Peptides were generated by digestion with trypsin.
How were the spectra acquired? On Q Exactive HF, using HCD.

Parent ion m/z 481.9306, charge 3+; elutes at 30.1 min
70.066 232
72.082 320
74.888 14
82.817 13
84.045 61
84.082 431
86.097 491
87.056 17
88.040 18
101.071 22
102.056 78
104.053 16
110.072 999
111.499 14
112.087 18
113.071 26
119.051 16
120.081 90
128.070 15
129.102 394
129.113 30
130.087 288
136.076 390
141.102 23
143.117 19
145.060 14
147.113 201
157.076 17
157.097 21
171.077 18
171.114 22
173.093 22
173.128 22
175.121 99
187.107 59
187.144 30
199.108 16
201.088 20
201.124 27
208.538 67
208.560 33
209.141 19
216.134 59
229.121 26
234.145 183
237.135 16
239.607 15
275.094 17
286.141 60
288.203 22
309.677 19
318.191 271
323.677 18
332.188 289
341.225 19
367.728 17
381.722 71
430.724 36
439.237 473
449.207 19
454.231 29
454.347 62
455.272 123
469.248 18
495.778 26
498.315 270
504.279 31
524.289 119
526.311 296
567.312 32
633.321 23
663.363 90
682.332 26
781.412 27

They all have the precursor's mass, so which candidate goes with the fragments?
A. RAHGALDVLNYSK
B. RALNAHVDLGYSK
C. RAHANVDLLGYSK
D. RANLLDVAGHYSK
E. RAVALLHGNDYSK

B, RALNAHVDLGYSK.

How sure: firm, 99%
Annotated peaks: [(147.113, "y1"), (234.145, "y2"), (199.108, "y3²⁺"), (454.231, "y4"), (567.312, "y5"), (781.412, "y7"), (455.272, "b4"), (526.311, "b5"), (663.363, "b6"), (332.188, "b6²⁺"), (381.722, "b7²⁺"), (439.237, "b8²⁺"), (495.778, "b9²⁺"), (524.289, "b10²⁺"), (129.102, "y1-H2O"), (130.087, "y1-NH3"), (216.134, "y2-H2O"), (323.677, "b6-NH3²⁺"), (430.724, "b8-NH3²⁺"), (129.113, "a1"), (498.315, "a5"), (143.117, "int(LG-CO)"), (171.114, "int(LG)"), (209.141, "int(HV-CO)"), (237.135, "int(HV)"), (286.141, "int(DLG)"), (449.207, "int(DLGY)"), (72.082, "imm V"), (84.082, "imm K-NH3"), (86.097, "imm L/I"), (87.056, "imm N"), (88.040, "imm D"), (110.072, "imm H"), (112.087, "imm R-NH3"), (136.076, "imm Y")]